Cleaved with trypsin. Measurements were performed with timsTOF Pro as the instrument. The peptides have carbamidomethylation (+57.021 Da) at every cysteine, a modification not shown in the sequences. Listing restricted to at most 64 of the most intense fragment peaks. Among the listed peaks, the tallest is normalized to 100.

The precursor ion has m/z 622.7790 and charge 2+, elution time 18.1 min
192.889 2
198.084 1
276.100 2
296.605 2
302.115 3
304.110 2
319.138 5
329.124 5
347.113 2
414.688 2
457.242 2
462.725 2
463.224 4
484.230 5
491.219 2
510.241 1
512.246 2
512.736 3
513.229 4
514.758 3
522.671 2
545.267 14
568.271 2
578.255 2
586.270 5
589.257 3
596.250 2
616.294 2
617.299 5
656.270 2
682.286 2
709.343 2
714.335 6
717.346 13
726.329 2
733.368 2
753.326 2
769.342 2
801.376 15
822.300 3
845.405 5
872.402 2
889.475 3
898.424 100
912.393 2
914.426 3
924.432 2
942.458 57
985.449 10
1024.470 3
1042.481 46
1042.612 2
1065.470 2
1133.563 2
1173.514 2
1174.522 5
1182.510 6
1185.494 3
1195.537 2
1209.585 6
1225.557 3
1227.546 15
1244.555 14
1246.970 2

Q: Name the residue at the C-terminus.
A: Lysine (K)

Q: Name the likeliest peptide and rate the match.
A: AMGSPSGAEFYK (0.99)

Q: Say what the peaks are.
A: y(8) at 898.424 | y(10) at 1042.481 | y(7) at 801.376 | precursor at 1244.555 | y(9) at 985.449 | y(6) at 714.335 | y(9)-H2O^2+ at 484.230 | b(4)-H2O at 329.124 | y(10)-NH3^2+ at 513.229 | int. PSGAEF at 589.257 | y(10)-H2O^2+ at 512.736 | y(10)-H2O at 1024.470 | y(3) at 457.242 | y(11) at 1173.514 | y(11)-H2O^2+ at 578.255 | y(4)-H2O at 568.271 | int. MGS at 276.100

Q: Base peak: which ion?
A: The peak at m/z 898.424 belongs to y(8), i.e. the last 8 residues (PSGAEFYK), charge 1+.

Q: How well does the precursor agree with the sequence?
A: The deviation from the calculated m/z of 622.7844 is -8.7 ppm.

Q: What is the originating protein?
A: Non-heme halogenase (PDIGIT_LOCUS13718, A0A9W4UPH7), residues 265 to 276.